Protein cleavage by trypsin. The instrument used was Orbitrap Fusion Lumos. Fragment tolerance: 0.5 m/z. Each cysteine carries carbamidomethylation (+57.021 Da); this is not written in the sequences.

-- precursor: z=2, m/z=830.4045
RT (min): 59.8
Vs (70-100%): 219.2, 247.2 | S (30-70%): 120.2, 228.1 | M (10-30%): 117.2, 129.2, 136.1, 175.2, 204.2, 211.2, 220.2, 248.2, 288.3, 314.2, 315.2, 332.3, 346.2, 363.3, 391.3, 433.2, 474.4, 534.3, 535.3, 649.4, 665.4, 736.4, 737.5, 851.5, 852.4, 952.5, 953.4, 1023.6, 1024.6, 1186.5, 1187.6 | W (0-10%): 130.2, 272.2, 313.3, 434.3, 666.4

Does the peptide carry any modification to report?
No, nothing to report.

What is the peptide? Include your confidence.
FVVQYATDAMTTQGK
Confidence in the match: 99%

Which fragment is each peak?
y1-H2O at 129.2, Y immonium at 136.1, y2 at 204.2, a2 at 219.2, b2 at 247.2, y3-H2O at 314.2, y3-NH3 at 315.2, y3 at 332.3, b3 at 346.2, y4 at 433.2, y4+i at 434.3, b4 at 474.4, y5 at 534.3, y5+i at 535.3, y6 at 665.4, y6+i at 666.4, y7 at 736.4, y7+i at 737.5, y8 at 851.5, y9 at 952.5, y10 at 1023.6, y11 at 1186.5

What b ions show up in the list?
b2, b3 and b4.